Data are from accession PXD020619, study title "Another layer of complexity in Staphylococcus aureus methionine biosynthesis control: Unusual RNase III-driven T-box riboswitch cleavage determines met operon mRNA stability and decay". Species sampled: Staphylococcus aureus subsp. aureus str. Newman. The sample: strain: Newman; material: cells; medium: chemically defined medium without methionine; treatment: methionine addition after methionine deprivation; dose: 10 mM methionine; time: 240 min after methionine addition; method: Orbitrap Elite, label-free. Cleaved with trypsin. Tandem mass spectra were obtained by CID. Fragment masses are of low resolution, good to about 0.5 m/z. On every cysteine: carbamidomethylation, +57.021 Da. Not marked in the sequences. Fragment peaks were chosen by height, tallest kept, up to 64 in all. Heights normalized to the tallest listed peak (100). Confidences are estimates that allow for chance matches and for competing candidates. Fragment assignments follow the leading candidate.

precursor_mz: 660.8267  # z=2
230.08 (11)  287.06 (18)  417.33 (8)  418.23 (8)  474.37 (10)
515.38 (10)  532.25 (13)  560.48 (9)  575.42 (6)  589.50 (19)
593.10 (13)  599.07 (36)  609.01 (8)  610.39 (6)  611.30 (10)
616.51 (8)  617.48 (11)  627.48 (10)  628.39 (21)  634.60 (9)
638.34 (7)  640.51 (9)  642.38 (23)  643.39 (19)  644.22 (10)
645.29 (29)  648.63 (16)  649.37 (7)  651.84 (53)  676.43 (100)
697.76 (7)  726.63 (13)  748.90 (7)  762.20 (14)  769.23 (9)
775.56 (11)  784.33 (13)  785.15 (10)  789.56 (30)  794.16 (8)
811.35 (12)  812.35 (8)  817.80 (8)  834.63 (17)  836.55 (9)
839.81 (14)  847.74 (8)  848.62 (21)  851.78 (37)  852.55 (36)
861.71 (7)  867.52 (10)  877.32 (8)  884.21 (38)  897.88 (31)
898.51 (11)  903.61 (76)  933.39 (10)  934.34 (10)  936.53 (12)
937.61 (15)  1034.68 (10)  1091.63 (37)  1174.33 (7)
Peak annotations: 474.37 = y_4 | 589.50 = y_5 | 676.43 = y_6 | 789.56 = y_7 | 903.61 = y_8 | 1034.68 = y_9 | 1091.63 = y_10 | 230.08 = b_2 | 287.06 = b_3 | 418.23 = b_4 | 532.25 = b_5 | 645.29 = b_6 | 628.39 = b_6-17 | 651.84 = p-18^2
Suggested sequence: NDGMNISDTLIK [99%]
Modified residues: none
Theoretical neutral mass: 1319.6391 Da
Bond coverage: 7 of 11
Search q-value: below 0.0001
Organism: Staphylococcus aureus